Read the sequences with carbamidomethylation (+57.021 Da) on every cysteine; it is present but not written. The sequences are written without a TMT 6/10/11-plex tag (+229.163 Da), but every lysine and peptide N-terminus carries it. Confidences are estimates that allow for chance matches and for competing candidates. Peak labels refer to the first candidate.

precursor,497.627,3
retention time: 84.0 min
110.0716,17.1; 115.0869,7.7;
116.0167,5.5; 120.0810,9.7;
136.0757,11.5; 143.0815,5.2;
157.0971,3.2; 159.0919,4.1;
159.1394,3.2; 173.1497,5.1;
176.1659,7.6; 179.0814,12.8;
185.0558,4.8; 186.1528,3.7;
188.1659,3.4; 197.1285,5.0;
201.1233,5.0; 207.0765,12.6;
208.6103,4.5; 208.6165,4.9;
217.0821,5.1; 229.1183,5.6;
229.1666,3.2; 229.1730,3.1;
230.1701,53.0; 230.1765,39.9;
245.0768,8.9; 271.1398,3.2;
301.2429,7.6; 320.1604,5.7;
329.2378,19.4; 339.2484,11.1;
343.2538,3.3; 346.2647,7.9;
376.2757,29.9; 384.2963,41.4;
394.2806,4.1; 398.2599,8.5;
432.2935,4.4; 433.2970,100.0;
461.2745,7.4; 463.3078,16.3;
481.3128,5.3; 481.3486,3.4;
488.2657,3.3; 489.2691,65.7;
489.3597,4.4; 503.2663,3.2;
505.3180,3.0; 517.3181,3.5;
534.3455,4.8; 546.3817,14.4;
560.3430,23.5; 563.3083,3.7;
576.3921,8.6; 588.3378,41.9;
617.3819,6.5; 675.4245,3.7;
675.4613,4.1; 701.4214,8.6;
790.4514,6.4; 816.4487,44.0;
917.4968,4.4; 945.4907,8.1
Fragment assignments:
mz,ion
376.28,y1 +K
433.30,y2 +G
546.38,y3 +I
675.42,y4 +E
790.45,y5 +D
329.24,b1 +V
489.27,b2 +C
588.34,b3 +V
701.42,b4 +I
816.45,b5 +D
945.49,b6 +E
301.24,a1
461.27,a2
560.34,a3
917.50,a6
201.12,int(ID-CO)
217.08,int(DE-CO)
229.12,int(ID)
245.08,int(DE)
230.17,cleaved tag
Peptide: VCVIDEIGK
ID confidence: 0.99
Matched intensity: 58%
Protein match: Cancer-related nucleoside-triphosphatase (NTPCR, Q9BSD7)
Protein positions: 109-117
Organism: Homo sapiens
Order not fixed by the main ion series: none

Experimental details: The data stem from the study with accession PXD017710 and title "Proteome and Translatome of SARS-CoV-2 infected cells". Derived from Homo sapiens. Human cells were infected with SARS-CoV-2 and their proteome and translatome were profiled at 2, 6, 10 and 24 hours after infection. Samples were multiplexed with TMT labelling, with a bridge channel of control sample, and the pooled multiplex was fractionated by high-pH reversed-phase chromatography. Recorded for this sample: run type: fraction series; material: cells; fraction: 4. Enzyme used for proteolysis: trypsin. MS instrument: Q Exactive HF | fragmentation: HCD.